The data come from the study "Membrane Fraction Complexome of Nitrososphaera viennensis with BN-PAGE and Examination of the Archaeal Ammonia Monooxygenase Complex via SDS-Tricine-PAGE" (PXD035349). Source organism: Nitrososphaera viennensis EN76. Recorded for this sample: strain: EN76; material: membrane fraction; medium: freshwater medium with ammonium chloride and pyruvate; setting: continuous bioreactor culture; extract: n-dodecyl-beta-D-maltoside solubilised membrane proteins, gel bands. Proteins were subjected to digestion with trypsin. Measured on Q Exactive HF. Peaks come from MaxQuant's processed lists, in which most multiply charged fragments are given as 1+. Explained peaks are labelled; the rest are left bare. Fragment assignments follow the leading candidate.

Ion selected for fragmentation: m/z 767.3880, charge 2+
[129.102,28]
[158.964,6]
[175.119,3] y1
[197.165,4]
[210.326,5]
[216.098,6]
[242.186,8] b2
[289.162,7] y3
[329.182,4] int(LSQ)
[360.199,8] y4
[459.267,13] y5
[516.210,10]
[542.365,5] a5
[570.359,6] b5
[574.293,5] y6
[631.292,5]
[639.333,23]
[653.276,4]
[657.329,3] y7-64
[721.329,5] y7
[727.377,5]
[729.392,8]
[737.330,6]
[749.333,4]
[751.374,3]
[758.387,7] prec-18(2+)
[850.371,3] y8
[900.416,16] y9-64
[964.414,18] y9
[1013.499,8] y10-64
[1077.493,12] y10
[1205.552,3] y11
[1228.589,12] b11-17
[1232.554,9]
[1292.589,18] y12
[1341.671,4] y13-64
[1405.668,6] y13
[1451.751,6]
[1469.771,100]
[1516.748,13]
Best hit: KLSQINEM(+15.99)DVAGGR
How sure: 99%
Chemical formula: C62H108N20O23S
Theoretical neutral mass: 1532.7617 Da
Error: -0.2 ppm
Intensity explained: 41%
Cleavages seen: 12 of 13
Species: Nitrososphaera viennensis
Order taken from the database: none